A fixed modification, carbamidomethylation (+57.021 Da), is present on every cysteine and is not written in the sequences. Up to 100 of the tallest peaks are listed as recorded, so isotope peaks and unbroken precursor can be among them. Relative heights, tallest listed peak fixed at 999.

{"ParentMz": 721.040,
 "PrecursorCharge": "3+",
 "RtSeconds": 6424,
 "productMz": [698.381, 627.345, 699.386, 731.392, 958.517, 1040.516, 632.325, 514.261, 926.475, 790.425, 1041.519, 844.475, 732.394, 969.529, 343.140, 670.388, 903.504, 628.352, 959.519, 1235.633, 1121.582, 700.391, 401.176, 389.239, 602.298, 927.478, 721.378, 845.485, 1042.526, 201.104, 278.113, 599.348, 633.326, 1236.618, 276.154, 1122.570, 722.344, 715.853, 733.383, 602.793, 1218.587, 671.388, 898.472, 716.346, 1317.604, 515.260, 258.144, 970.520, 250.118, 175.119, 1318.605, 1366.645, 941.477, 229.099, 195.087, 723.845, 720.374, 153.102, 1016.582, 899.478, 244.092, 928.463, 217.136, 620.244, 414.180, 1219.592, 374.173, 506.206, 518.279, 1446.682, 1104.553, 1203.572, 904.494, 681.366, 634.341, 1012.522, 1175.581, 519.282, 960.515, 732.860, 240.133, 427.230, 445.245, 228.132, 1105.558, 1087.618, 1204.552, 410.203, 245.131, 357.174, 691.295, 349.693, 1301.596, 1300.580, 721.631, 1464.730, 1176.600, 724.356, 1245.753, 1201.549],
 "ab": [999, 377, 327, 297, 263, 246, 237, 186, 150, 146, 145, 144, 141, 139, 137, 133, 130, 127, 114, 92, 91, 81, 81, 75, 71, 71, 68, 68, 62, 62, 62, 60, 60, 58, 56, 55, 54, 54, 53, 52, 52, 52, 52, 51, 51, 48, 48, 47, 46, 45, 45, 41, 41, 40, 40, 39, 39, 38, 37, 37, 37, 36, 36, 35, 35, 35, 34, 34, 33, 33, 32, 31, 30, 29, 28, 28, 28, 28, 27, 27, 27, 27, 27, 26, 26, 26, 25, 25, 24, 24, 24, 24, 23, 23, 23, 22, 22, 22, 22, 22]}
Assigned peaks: 276.154 y2, 389.239 y3, 518.279 y4, 632.325 y5, 731.392 y6, 844.475 y7, 958.517 y8, 1121.582 y9, 1235.633 y10, 401.176 b3, 514.261 b4, 627.345 b5, 698.381 b6, 349.693 b6++, 926.475 b8, 1040.516 b9, 1203.572 b10, 602.298 b10++, 715.853 b12++, 258.144 y2-H2O, 1104.553 y9-NH3, 1218.587 y10-NH3, 1446.682 y12-NH3, 723.845 y12-NH3++, 599.348 a5, 670.388 a6, 1012.522 a9, 1175.581 a10, 201.104 internal-PM-CO, 228.132 internal-NL, 229.099 internal-PM, 244.092 internal-NE, 250.118 internal-NY-CO, 278.113 internal-NY, 343.140 internal-PMN, 357.174 internal-NEI, 414.180 internal-APMN, 506.206 internal-PMNY, 620.244 internal-PMNYN, 515.260 b4 13C, 628.352 b5 13C, 633.326 y5 13C, 671.388 a6 13C, 699.386 b6 13C, 700.391 b6 13C2, 732.394 y6 13C, 845.485 y7 13C, 927.478 b8 13C, 959.519 y8 13C, 960.515 y8 13C2, 1041.519 b9 13C, 1042.526 b9 13C2, 1105.558 y9-NH3 13C, 1219.592 y10-NH3 13C
Possible identities:
  REDLIAPMNYNLVNEIEK (0.99)
Modified residues: none
Monoisotopic mass: 2160.0885 Da
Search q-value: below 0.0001
From protein: Acyl-coenzyme A synthetase (BATR1942_12515, A0ABM5LZX6)
Protein's organism: Bacillus atrophaeus
Precursor neutral mass: 2160.098 Da
Stretches of unproven order: R1-D3, P7-M8, E17-K18
Apparently also in the isolation window: LGANAILGVSMAVAR, charge 2, m/z 721.91; its peaks: 175.119 y1, 427.230 b5, 790.425 y8, 903.504 y9, 1016.582 y10

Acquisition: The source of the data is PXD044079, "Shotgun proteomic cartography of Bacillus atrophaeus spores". The origin of the sample is Bacillus atrophaeus ATCC 9372. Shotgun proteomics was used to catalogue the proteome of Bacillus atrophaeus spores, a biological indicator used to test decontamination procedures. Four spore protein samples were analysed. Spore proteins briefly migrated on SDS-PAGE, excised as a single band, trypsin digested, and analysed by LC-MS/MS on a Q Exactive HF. Experimental condition: strain: ATCC 9372; material: spores; extract: SDS-PAGE single band, trypsin digest. Enzyme: trypsin. Instrument = Q Exactive HF.